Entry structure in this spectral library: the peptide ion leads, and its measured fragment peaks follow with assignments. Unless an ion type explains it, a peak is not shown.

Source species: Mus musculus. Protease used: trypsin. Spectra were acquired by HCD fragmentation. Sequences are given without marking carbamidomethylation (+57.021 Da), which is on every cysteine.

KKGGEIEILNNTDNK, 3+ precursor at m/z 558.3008
855.489/47 [b8]
818.398/29 [y7]
742.409/100 [b7]
705.314/71 [y6]
688.287/16 [y6-NH3]
613.366/22 [b6]
477.228/13 [y4]
261.156/49 [y2]
244.092/13 [internal-GGE]
228.134/15 [internal-LN]
130.086/13 [y1-NH3]
129.103/99 [b2 2+]
102.055/20 [imm(E)]
How sure: high

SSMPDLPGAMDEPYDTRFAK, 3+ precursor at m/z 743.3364
1597.737/7 [y14]
1500.677/4 [y13]
1241.577/7 [y10]
1126.553/10 [y9]
1108.541/4 [y9-H2O]
997.512/39 [y8]
900.461/8 [y7]
856.412/6 [y15 2+ M+1]
855.911/5 [y15 2+]
799.371/25 [y14 2+]
737.394/6 [y6]
622.368/40 [y5]
601.230/7 [internal-PGAMDE]
554.776/5 [y9-H2O 2+]
499.259/8 [y8 2+]
472.187/28 [internal-PGAMD]
357.160/12 [internal-PGAM]
344.128/10 [internal-MPD]
326.171/24 [internal-PDL]
288.102/13 [b3-H2O]
247.075/6 [internal-MD]
245.078/5 [internal-DE]
226.119/30 [internal-PGA]
213.087/93 [internal-PD]
201.124/4 [y2-NH3]
185.093/20 [internal-PD-CO]
175.072/15 [b2]
157.061/7 [b2-H2O]
155.082/19 [internal-PG]
147.113/21 [y1]
147.077/11 [a2]
136.076/15 [imm(Y)]
130.087/14 [y1-NH3]
129.103/29 [y1-H2O]
129.066/5 [internal-GA]
120.081/21 [imm(F)]
104.053/100 [imm(M)]
102.056/13 [imm(E)]
101.072/5 [internal-GA-CO]
How sure: high

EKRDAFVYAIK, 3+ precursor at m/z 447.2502
846.447/8 [b7]
828.434/5 [b7-H2O]
818.458/6 [a7]
747.379/15 [b6]
729.369/13 [b6-H2O]
719.384/11 [a6]
600.310/7 [b5]
593.366/14 [y5]
582.299/10 [b5-H2O]
572.314/5 [a5]
529.271/5 [b4]
511.263/9 [b4-H2O]
494.297/39 [y4]
365.187/9 [b6-H2O 2+]
334.176/20 [internal-VYA]
331.234/27 [y3]
263.139/15 [internal-VY]
260.197/38 [y2]
256.135/11 [b4-H2O 2+]
242.186/5 [y2-H2O]
235.144/11 [internal-VY-CO]
235.108/28 [internal-YA]
207.113/15 [internal-YA-CO]
147.113/71 [y1]
136.076/74 [imm(Y)]
130.086/61 [y1-NH3]
129.102/83 [y1-H2O]
120.081/100 [imm(F)]
102.055/15 [a1]
How sure: high